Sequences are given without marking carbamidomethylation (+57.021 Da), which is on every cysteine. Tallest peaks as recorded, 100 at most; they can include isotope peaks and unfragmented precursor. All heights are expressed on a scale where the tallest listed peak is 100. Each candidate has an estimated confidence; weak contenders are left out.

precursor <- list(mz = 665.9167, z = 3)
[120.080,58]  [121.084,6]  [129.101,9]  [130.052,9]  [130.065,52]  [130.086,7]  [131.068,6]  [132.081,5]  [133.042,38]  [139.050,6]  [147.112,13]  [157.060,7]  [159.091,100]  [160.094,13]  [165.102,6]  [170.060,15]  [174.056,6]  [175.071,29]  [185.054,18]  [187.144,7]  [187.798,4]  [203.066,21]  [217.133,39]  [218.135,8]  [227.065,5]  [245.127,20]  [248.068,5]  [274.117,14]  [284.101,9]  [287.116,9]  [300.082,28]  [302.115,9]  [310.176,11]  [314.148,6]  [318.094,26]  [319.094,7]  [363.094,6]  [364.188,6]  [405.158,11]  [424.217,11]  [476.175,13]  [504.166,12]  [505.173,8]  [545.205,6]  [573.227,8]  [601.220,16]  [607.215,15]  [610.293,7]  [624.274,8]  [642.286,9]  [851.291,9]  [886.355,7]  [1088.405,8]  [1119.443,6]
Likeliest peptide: DSDWPFCSDEDW[+31.9898]NYK (0.90)
Mods: dioxidation on W12 | Chemical formula: C87H110N20O33S | Calculated mass: 1994.7265 Da | Precursor mass error: +0.9 ppm | Share of listed intensity explained: 73% | Cleavages seen: 10 of 14 | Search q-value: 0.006 | Protein's organism: Homo sapiens | Measured neutral mass: 1994.728 Da | Order taken from the database: D1-S2, F6-C7, S8-D9, E10-D11
Annotation: 159.091 immonium W, 120.080 immonium F, 217.133 internal-PF-CO, 133.042 immonium C(cam), 175.071 a2, 300.082 b3-H2O, 318.094 b3, 203.066 b2, 245.127 internal-PF, 185.054 b2-H2O, 601.220 b5, 607.215 internal-PFCSD, 476.175 a4, 147.112 y1, 160.094 immonium W isotope, 504.166 b4, 310.176 y2, 424.217 y3, 405.158 internal-PFC, 129.101 y1-H2O, 642.286 y4, 505.173 b4 isotope, 624.274 y4-H2O, 1088.405 y8, 573.227 a5, 218.135 internal-PF-CO isotope, 886.355 y6, 130.086 y1-NH3, 121.084 immonium F isotope, 363.094 internal-CSD, 248.068 internal-CS

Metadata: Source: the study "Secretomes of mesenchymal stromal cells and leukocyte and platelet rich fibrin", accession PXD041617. Sample source (organism): Homo sapiens. Sample conditions: material: L-PRF conditioned medium; extract: conditioned medium, 3 kDa ultrafiltration. Proteolysis: trypsin. Recorded with HCD fragmentation (instrument: LTQ Orbitrap Elite).